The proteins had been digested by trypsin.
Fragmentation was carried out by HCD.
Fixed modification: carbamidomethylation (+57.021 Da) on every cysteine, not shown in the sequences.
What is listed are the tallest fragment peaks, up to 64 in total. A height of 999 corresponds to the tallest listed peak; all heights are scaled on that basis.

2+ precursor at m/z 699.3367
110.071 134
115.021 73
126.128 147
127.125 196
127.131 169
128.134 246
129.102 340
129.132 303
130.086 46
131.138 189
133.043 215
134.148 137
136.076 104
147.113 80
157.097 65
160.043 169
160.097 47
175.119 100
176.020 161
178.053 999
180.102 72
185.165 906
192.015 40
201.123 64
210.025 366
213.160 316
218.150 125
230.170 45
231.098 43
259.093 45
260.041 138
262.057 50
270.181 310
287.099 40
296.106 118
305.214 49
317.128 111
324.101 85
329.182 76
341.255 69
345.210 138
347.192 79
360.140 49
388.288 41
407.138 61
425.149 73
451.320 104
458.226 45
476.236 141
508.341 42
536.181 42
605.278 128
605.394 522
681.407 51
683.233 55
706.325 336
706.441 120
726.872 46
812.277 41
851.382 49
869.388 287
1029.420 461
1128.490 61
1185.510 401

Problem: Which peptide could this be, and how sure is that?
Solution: LVGVCYTEEEAK (99%)

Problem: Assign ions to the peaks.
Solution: 185.165 is a2 | 1029.420 is y8 | 1185.510 is y10 | 129.102 is y1-H2O | 706.325 is y6 | 213.160 is b2 | 270.181 is b3 | 869.388 is y7 | 133.043 is imm C(cam) | 476.236 is y4 | 605.278 is y5 | 218.150 is y2 | 317.128 is internal GVC | 136.076 is imm Y | 147.113 is y1 | 347.192 is y3 | 329.182 is y3-H2O | 425.149 is internal CYT | 201.123 is y2-NH3 | 1128.490 is y9 | 407.138 is internal CYT-H2O | 851.382 is y7-H2O | 360.140 is internal TEE | 130.086 is y1-NH3 | 458.226 is y4-H2O